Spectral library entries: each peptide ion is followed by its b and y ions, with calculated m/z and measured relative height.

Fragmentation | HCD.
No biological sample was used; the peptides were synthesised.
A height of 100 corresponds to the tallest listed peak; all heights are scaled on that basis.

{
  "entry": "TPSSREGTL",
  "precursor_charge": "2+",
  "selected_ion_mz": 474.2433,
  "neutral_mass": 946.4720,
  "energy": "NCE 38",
  "masses": [132.102,199.108,233.150,286.140,358.172,423.719,575.315,662.347,715.337,749.379,816.385,846.432],
  "heights": [12,7,3,2,3,22,3,24,5,100,3,20],
  "ann": ["y1+","b2+","y2+","b3+","b7++","y8++","y5+","y6+","b7+","y7+","b8+","y8+"]
}

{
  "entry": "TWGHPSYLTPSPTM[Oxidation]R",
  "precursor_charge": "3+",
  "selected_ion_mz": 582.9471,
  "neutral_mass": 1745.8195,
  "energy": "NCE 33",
  "masses": [175.119,260.631,288.134,352.673,471.727,482.215,520.255,522.251,607.287,666.299,704.340,805.387,829.363,942.447,1043.495],
  "heights": [37,19,18,52,8,31,82,10,34,9,100,11,36,34,13],
  "ann": ["y1+","y4++","b2+","y6++","b8++","b4+","y4+","b9++","y5+","b6+","y6+","y7+","b7+","b8+","b9+"]
}

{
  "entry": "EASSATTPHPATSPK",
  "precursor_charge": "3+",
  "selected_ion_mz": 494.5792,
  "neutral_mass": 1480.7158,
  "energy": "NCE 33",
  "masses": [147.113,201.087,244.166,300.671,331.198,369.201,417.727,432.245,468.251,503.282,518.775,554.293,597.809,600.335,641.325,676.844,737.394,834.447,935.495,1036.542],
  "heights": [6,19,25,13,5,32,91,6,24,4,31,51,27,100,19,4,14,83,11,9],
  "ann": ["y1+","b2+","y2+","y6++","y3+","y7++","y8++","y4+","y9++","y5+","y10++","y11++","y12++","y6+","y13++","y14++","y7+","y8+","y9+","y10+"]
}

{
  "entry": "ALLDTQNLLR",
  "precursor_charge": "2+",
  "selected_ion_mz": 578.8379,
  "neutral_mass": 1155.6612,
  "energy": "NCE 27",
  "masses": [175.119,185.128,288.203,298.213,322.198,372.722,401.287,413.239,430.235,486.777,514.287,515.330,543.319,643.389,744.436,756.389,859.463,869.473,972.547,982.557,1085.631],
  "heights": [17,95,15,17,1,9,6,9,2,42,3,19,8,20,47,1,100,2,81,1,1],
  "ann": ["y1+","b2+","y2+","b3+","y5++","y6++","y3+","b4+","y7++","y8++","b5+","y4+","y9++","y5+","y6+","b7+","y7+","b8+","y8+","b9+","y9+"]
}

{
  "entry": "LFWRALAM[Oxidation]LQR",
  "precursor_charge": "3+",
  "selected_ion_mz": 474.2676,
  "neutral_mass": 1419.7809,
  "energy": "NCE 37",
  "masses": [175.119,261.160,302.174,303.178,416.262,487.782,563.297,580.821,603.340,634.334,654.356,674.377,747.418,787.461,818.455,858.498,1005.534],
  "heights": [100,14,1,29,55,9,16,79,16,21,46,27,6,8,13,15,2],
  "ann": ["y1+","b2+","b4++","y2+","y3+","y8++","y4+","y9++","b4+","y5+","y10++","b5+","y6+","b6+","y7+","b7+","b8+"]
}

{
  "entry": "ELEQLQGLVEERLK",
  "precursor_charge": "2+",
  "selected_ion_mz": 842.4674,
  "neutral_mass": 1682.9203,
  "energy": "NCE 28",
  "masses": [147.113,243.134,260.197,372.177,416.298,500.235,536.311,545.341,592.854,613.319,656.883,674.383,712.873,721.404,741.378,769.415,773.452,777.946,798.399,886.536,911.483,943.557,1010.552,1071.616,1139.594,1184.700,1268.637,1312.758,1424.738,1441.801],
  "heights": [12,15,5,11,14,25,2,24,7,25,30,35,12,45,9,6,41,13,7,14,6,100,5,80,3,43,1,14,7,9],
  "ann": ["y1+","b2+","y2+","b3+","y3+","b4+","y9++","y4+","y10++","b5+","y11++","y5+","b12++","y12++","b6+","b13++","y6+","y13++","b7+","y7+","b8+","y8+","b9+","y9+","b10+","y10+","b11+","y11+","b12+","y12+"]
}

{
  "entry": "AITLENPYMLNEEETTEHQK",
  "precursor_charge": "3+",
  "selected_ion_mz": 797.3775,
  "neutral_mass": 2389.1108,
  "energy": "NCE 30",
  "masses": [147.113,185.128,286.176,412.230,541.273,642.321,679.315,743.368,872.411,874.893,931.915,996.436,1001.453,1130.496,1244.539,1357.623,1488.663],
  "heights": [12,78,59,43,11,13,13,18,19,100,30,13,38,17,58,31,17],
  "ann": ["y1+","b2+","b3+","y3+","y4+","y5+","y11++","y6+","y7+","y14++","y15++","y16++","y8+","y9+","y10+","y11+","y12+"]
}

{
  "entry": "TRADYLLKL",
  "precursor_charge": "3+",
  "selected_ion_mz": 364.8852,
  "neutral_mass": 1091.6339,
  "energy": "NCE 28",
  "masses": [132.102,258.156,260.197,329.193,373.281,444.220,486.365,607.283,720.367],
  "heights": [8,5,32,4,31,100,10,58,3],
  "ann": ["y1+","b2+","y2+","b3+","y3+","b4+","y4+","b5+","b6+"]
}

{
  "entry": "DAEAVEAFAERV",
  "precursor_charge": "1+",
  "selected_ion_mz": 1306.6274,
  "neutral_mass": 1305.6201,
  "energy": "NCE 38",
  "masses": [187.071,274.187,316.114,387.151,615.262,686.299,692.373,1191.600],
  "heights": [38,27,93,100,25,16,31,43],
  "ann": ["b2+","y2+","b3+","b4+","b6+","b7+","y6+","y11+"]
}

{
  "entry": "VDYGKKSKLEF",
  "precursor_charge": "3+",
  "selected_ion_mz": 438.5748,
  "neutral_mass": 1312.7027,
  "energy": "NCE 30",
  "masses": [166.086,215.103,295.129,376.221,408.213,440.269,468.779,536.308,550.311,574.819,607.824,623.340,751.435,879.530,936.551],
  "heights": [24,13,4,1,2,4,21,3,58,4,100,7,10,2,6],
  "ann": ["y1+","b2+","y2+","y6++","y3+","y7++","y8++","y4+","y9++","b10++","y10++","y5+","y6+","y7+","y8+"]
}

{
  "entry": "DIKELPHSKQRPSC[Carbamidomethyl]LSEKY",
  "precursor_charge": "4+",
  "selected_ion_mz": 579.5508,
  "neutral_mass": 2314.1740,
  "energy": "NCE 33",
  "masses": [182.081,229.118,310.176,348.700,357.213,417.229,439.219,444.918,460.745,486.256,494.917,506.279,524.793,526.251,540.603,559.623,572.954,597.317,599.340,610.649,626.328,634.309,653.663,666.873,669.342,696.362,698.356,712.041,741.872,810.402,833.452,838.930,858.928,895.473,915.470,938.989,979.991,983.450,1003.510],
  "heights": [100,16,36,1,3,10,3,2,4,14,5,2,2,4,7,7,26,8,14,7,15,5,18,1,13,46,6,4,18,8,2,2,15,3,4,4,2,2,7],
  "ann": ["y1+","b2+","y2+","b6++","b3+","b7++","y3+","b11+++","b8++","b4+","y12+++","b13+++","b9++","y4+","y13+++","b14+++","y14+++","b15+++","b5+","y15+++","b16+++","y10++","y16+++","b11++","b17+++","y17+++","y11++","b18+++","y12++","y13++","b7+","b14++","y14++","b15++","y15++","b16++","y16++","y8+","b17++"]
}